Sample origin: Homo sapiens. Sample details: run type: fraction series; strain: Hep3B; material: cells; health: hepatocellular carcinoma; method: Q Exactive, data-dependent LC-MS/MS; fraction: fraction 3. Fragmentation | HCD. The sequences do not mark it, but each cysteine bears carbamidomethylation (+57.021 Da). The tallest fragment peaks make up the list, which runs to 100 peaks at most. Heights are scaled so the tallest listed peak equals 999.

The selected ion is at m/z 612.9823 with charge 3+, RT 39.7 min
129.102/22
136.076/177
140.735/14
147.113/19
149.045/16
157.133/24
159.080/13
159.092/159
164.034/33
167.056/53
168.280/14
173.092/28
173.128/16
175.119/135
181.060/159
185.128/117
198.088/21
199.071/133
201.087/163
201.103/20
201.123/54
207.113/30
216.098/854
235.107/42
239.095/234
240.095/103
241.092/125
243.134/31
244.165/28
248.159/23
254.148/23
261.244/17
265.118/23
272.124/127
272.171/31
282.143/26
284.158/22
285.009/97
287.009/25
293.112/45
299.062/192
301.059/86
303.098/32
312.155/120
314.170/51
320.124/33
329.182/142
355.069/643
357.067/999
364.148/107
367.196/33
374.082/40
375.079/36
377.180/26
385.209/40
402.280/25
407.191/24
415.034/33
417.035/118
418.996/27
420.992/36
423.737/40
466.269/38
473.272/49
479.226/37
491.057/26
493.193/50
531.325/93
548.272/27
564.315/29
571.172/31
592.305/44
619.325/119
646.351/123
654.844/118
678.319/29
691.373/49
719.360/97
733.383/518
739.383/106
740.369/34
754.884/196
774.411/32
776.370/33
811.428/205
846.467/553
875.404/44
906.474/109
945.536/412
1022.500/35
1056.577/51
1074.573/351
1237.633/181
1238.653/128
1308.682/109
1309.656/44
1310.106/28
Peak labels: 175.119 y1 +R, 402.280 y3 +VK, 531.325 y4 +E, 646.351 y5 +D, 733.383 y6 +S, 367.196 y6 2+, 846.467 y7 +L, 423.737 y7 2+, 945.536 y8 +V, 473.272 y8 2+, 1074.573 y9 +E, 1237.633 y10 +Y, 619.325 y10 2+, 1308.682 y11 +A, 654.844 y11 2+, 719.360 y12 2+ +E, 754.884 y13 2+ +A, 811.428 y14 2+ +L, 216.098 b2 +SQ, 329.182 b3 +L, 1056.577 y9-H2O, 198.088 b2-H2O, 199.071 b2-NH3, 312.155 b3-NH3, 157.133 int(LA-CO), 173.092 int(AE-CO), 173.128 int(LS-CO), 185.128 int(LA), 201.087 int(AE), 201.123 int(LS), 207.113 int(AY-CO), 235.107 int(AY), 265.118 int(YE-CO), 272.124 int(AEA), 293.112 int(YE), 314.170 int(LAE), 364.148 int(EAY), 385.209 int(LAEA), 493.193 int(EAYE), 136.076 Y immonium
Possible sequences:
  SQLAEAYEVLSDEVKR: 99%
Modified residues: none; Elemental formula: C79H129N21O29; Calculated monoisotopic mass: 1835.9265 Da; Precursor mass error: -0.8 ppm; Explained intensity: 56%; Backbone bonds with an ion: 13 of 15; From protein: DnaJ homolog subfamily A member 3, mitochondrial (DNAJA3, Q96EY1); Neutral mass: 1835.925 Da; Residues whose order the peaks leave open: S1-Q2, V14-K15